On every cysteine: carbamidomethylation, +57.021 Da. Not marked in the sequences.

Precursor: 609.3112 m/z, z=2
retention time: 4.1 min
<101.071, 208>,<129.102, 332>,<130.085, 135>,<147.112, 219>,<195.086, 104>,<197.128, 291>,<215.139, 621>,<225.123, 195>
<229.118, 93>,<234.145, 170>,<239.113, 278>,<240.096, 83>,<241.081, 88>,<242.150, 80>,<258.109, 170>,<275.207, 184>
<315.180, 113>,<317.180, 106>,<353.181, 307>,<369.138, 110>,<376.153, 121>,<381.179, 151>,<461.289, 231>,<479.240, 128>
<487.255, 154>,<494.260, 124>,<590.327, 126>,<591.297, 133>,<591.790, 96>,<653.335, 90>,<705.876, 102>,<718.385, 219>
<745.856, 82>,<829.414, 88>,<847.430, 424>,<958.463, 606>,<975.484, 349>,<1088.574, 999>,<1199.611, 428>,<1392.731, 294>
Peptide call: ELQEQEWKK
Probability: 99%
Mods: none | Formula: C54H84N14O18 | Calculated mass: 1216.6088 Da | Share of listed intensity explained: 66% | Bonds covered: 8 of 8 | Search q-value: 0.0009 | Order not shown by the fragments: none
Peak identities:
<101.071, 208> <immonium Q>,<129.102, 332> <y1-H2O>,<130.085, 135> <y1-NH3>,<147.112, 219> <y1>,<195.086, 104> <?>,<197.128, 291> <?>,<215.139, 621> <a2>,<225.123, 195> <b2-H2O>
<229.118, 93> <?>,<234.145, 170> <?>,<239.113, 278> <?>,<240.096, 83> <int QE-H2O>,<241.081, 88> <?>,<242.150, 80> <int LQ>,<258.109, 170> <int QE>,<275.207, 184> <y2>
<315.180, 113> <int WK>,<317.180, 106> <?>,<353.181, 307> <b3-H2O>,<369.138, 110> <?>,<376.153, 121> <?>,<381.179, 151> <?>,<461.289, 231> <y3>,<479.240, 128> <y7-H2O(2+)>
<487.255, 154> <?>,<494.260, 124> <?>,<590.327, 126> <y4>,<591.297, 133> <?>,<591.790, 96> <?>,<653.335, 90> <?>,<705.876, 102> <?>,<718.385, 219> <y5>
<745.856, 82> <?>,<829.414, 88> <y6-H2O>,<847.430, 424> <y6>,<958.463, 606> <y7-NH3>,<975.484, 349> <y7>,<1088.574, 999> <y8>,<1199.611, 428> <?>,<1392.731, 294> <?>

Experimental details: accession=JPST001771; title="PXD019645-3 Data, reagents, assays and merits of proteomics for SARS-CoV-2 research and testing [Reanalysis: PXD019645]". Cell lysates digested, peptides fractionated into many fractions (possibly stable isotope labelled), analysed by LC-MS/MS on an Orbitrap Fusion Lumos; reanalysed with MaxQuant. The sample: material: cells. The protease used was trypsin. Instrument used: Orbitrap Fusion Lumos.